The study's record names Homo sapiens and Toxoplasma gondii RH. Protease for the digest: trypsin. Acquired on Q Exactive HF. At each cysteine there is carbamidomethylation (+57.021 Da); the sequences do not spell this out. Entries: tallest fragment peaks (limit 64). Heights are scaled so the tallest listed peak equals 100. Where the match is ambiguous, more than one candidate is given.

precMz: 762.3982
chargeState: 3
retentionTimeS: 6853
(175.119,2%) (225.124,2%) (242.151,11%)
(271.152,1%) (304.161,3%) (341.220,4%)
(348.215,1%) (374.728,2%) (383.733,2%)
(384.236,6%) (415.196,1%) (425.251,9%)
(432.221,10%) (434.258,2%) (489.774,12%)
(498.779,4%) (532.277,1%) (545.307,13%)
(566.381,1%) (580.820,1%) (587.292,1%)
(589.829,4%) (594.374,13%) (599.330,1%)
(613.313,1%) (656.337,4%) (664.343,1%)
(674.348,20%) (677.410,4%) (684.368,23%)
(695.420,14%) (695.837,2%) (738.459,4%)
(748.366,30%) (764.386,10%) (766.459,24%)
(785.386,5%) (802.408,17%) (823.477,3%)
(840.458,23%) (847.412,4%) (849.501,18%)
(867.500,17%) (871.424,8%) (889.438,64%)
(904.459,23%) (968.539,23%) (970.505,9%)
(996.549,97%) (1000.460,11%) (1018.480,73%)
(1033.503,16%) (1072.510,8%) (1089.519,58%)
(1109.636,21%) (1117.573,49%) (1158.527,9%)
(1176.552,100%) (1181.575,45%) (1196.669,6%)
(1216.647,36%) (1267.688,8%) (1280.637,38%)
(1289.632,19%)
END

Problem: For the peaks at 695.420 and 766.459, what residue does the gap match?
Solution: The distance between the peaks is 71.039, which fits the residue mass of alanine (A), 71.037.

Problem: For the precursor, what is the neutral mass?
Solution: First m/z − 1.00728, then × 3: 2284.173 Da.

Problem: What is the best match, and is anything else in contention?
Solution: NRIPLTATELSAESQEIQER, probability 99%

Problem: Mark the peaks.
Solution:
1176.552: y10
996.549: b9
1018.480: y8
889.438: y7
1089.519: y9
766.459: b7
1109.636: b10
674.348: y5
1289.632: y11
849.501: b8-H2O
867.500: b8
802.408: y6
695.420: b6
594.374: b5
545.307: y4
489.774: b9-H2O 2+
1000.460: y8-H2O
432.221: y3
425.251: b8-H2O 2+
1158.527: y10-H2O
871.424: y7-H2O
1267.688: b12
1196.669: b11
384.236: b3
785.386: y6-NH3
677.410: b6-H2O
738.459: a7
498.779: b9 2+
589.829: b11-H2O 2+
656.337: y5-H2O
304.161: y2
434.258: b8 2+
374.728: b7-H2O 2+
175.119: y1
383.733: b7 2+
348.215: b6 2+
566.381: a5
415.196: y3-NH3
271.152: b2
Likely co-fragmented peptide: LQVFEGVPTM[Oxidation]VER [z=2] - b2 242.151, b3 341.220, y6 748.366, y8 904.459, y9 1033.503